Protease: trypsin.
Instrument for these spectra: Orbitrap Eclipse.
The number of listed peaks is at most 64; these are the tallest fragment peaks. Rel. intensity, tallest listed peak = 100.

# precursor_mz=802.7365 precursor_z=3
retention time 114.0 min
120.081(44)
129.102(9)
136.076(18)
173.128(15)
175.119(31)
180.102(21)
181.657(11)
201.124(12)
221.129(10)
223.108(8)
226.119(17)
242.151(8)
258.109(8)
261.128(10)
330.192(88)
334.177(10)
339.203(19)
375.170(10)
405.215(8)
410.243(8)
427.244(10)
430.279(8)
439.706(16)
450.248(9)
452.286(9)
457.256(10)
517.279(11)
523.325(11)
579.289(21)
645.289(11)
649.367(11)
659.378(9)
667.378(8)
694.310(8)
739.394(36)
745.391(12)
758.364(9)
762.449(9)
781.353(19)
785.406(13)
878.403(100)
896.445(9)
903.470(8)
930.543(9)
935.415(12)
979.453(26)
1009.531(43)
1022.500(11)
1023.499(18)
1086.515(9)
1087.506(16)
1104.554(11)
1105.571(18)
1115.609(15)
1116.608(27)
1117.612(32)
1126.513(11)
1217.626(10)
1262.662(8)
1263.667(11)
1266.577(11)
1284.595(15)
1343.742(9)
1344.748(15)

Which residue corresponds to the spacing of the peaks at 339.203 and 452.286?
Observed 113.083, residue mass 113.084, matched to leucine or isoleucine (L/I).

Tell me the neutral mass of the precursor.
2405.188 Da, i.e. (m/z − 1.00728) × 3.

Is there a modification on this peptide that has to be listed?
No, none.

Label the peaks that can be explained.
- 175.119: y1+
- 450.248: y3+
- 579.289: y4+
- 694.310: y5+
- 781.353: y6+
- 878.403: y7+
- 439.706: y7++
- 979.453: y8+
- 1126.513: y9+
- 1284.595: y11+
- 339.203: b3+
- 452.286: b4+
- 523.325: b5+
- 667.378: b7+
- 1009.531: b10+
- 1266.577: y11-H2O+
- 649.367: b7-H2O+
- 762.449: b8-H2O+
- 1262.662: b13-H2O+
- 1263.667: b13-NH3+
- 173.128: int(SI-CO)
- 201.124: int(SI)
- 226.119: int(PQ)
- 242.151: int(QL)
- 258.109: int(EQ)
- 410.243: int(PQLA)
- 120.081: immonium F

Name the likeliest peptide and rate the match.
IPQLAGSINDIGTFTPSDEQFR
Confidence in the match: confident, 99%